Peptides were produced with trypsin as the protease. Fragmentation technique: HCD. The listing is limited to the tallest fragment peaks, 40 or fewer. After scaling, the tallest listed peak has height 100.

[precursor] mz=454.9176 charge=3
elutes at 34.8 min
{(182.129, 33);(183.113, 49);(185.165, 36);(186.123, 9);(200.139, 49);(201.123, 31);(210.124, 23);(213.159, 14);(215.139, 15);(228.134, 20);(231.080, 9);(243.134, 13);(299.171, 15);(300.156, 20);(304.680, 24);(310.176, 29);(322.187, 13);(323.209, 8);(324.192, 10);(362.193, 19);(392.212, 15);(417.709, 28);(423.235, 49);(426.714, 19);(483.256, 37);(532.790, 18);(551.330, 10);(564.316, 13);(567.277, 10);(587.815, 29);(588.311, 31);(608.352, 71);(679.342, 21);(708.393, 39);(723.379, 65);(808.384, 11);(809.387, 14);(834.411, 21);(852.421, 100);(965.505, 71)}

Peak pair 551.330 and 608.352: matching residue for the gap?
Between the peaks lies a gap of 57.022, matching glycine (G), for which the residue mass is 57.021.

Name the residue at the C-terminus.
Arginine (R).

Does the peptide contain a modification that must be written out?
No, nothing to report.

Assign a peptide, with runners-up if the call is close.
GIQVIEDGKTFR
ID confidence: 99%

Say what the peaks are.
185.165 (internal VI-CO); 186.123 (internal GK); 200.139 (internal QV-CO); 213.159 (internal VI); 215.139 (internal IE-CO); 228.134 (internal QV); 243.134 (internal IE); 299.171 (b3); 304.680 (y5++); 322.187 (y2); 362.193 (y6++); 417.709 (y7-H2O++); 423.235 (y3); 426.714 (y7++); 483.256 (y8++); 532.790 (y9++); 551.330 (y4); 587.815 (y10-H2O++); 588.311 (y10-NH3++); 608.352 (y5); 723.379 (y6); 834.411 (y7-H2O); 852.421 (y7); 965.505 (y8)